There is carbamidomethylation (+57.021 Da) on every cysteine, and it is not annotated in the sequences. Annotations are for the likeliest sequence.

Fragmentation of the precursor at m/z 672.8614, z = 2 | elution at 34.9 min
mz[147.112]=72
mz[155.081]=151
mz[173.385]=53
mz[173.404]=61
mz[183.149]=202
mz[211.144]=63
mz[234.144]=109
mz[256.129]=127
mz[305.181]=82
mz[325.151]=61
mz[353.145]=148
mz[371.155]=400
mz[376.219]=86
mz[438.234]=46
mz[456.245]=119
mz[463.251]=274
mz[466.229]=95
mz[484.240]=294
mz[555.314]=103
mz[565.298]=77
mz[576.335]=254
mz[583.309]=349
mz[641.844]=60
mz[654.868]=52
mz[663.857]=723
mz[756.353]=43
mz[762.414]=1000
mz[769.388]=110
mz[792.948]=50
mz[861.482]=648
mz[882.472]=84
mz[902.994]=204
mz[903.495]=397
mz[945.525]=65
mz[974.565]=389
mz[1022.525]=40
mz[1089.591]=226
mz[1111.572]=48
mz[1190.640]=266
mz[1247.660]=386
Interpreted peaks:
  147.112 y1 +K
  234.144 y2 +S
  305.181 y3 +A
  376.219 y4 +A
  463.251 y5 +S
  576.335 y6 +L
  762.414 y7 +W
  861.482 y8 +V
  974.565 y9 +L
  1089.591 y10 +D
  1190.640 y11 +T
  1247.660 y12 +G
  155.081 b2 +PG
  256.129 b3 +T
  371.155 b4 +D
  484.240 b5 +L
  583.309 b6 +V
  769.388 b7 +W
  882.472 b8 +L
  1111.572 b11 +SAA
  353.145 b4-18
  466.229 b5-18
  565.298 b6-18
  1022.525 b10-18
  456.245 a5
  555.314 a6
  663.857 p-18^2
Sequence: PGTDLVWLSAASK [confident, 99%]
PTMs: none | Elemental formula: C61H97N15O19 | Precursor mass error: -0.2 ppm | Matched intensity: 83% | Cleavages seen: 12 of 12 | Protein: Putative formate dehydrogenase (FEAC_13830, A0A0D8FUU6) | Protein positions: 471-483 | Neutral mass: 1343.708 Da | Order taken from the database: none

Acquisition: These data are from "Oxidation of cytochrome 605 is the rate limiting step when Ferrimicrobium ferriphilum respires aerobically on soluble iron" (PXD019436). The analysed material came from Ferrimicrobium acidiphilum DSM 19497. Sample conditions: run type: fraction series; strain: DSM 19497; material: cells; fraction: basic reverse phase fraction 11. Digestion enzyme: trypsin. Data were collected with HCD fragmentation on Orbitrap Fusion.